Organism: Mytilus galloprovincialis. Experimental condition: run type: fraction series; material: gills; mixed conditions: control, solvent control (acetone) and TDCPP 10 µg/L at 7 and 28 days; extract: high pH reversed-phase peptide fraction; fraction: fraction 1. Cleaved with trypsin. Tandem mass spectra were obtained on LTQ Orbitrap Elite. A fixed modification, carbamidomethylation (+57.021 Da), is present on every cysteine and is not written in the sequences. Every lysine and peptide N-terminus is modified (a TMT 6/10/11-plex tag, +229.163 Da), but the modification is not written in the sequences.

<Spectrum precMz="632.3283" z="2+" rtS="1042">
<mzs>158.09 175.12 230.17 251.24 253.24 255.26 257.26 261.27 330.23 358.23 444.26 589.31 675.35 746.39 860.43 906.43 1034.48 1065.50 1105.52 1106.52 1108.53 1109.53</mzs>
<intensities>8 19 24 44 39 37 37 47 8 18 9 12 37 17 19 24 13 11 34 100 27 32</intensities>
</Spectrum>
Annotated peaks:
y1-NH3 158.09
y1 175.12
tag ion 230.17
a1 330.23
b1 358.23
y5 589.31
b4 675.35
b5 746.39
b6 860.43
y8 906.43
Peptide: QSTEANQTR - 0.99
Formula: C47[13C]4H87N16[15N]O20 | Calculated monoisotopic mass: 1262.6418 Da | Precursor mass error: +0.2 ppm | Protein: Protein phosphatase 1 regulatory subunit 12B (MGAL_10B027054, A0A8B6GLS2) | Location: 379-387 | Protein's organism: Mytilus galloprovincialis | Order taken from the database: S2-E4, Q7-T8